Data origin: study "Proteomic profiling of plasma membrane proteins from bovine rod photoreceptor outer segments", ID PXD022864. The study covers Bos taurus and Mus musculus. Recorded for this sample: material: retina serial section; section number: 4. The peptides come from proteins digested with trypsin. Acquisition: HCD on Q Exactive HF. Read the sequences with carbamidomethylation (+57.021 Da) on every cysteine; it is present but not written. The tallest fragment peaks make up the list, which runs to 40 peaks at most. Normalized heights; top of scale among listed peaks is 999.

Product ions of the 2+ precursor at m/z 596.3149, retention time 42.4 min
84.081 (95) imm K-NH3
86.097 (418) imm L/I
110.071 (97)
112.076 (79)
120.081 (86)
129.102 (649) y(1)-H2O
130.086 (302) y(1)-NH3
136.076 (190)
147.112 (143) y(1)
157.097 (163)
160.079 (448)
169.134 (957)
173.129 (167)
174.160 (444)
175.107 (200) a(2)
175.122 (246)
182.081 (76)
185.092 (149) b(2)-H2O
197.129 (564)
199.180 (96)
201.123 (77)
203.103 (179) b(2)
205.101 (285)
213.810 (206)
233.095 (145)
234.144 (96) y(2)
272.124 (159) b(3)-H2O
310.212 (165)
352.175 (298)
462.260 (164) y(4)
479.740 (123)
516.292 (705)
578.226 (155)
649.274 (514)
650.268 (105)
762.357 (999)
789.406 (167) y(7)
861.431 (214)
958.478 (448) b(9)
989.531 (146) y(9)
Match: TTSLNNVDLSK
Reliability: 99%
Elemental formula: C49H86N14O20 | Calculated mass: 1190.6143 Da | Precursor error: +0.8 ppm | Intensity explained: 30% | Source protein: Uncharacterized protein (Pdzph1, Q8BGR1) | Location: 380-390